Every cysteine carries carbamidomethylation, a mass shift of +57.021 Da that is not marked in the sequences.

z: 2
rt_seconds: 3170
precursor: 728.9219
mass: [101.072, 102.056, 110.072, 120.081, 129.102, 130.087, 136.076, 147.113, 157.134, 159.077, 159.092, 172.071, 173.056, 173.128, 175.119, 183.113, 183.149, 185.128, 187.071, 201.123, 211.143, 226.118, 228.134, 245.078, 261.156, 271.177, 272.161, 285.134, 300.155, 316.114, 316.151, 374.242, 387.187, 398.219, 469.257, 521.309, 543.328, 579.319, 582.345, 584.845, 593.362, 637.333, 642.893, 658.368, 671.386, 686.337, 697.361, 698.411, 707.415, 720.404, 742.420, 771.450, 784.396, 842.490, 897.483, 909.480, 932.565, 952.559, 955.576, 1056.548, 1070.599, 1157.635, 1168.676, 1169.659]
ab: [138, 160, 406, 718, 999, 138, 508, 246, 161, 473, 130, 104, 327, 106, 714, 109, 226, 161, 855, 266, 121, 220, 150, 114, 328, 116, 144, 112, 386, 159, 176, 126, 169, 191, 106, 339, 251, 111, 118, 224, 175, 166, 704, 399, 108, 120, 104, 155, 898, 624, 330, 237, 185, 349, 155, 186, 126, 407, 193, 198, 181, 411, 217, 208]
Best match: [+43.0058]-EVPREALAFIIR (prob. 65%)
Measured neutral mass: 1455.829 Da
Annotation: 175.119 -> y1 | 932.565 -> y8 | 593.362 -> y10^2 | 642.893 -> y11^2 | 173.056 -> b1 | 909.480 -> b8 | 1056.548 -> b9 | 271.177 -> y2-NH3 | 1168.676 -> y10-NH3 | 584.845 -> y10-NH3^2 | 720.404 -> precursor-NH3^2 | 374.242 -> FII internal | 102.056 -> imm E | 120.081 -> imm F

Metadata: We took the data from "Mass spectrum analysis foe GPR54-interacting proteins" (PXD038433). Species: Mus musculus. For digestion, trypsin was used. Acquisition: HCD on Q Exactive.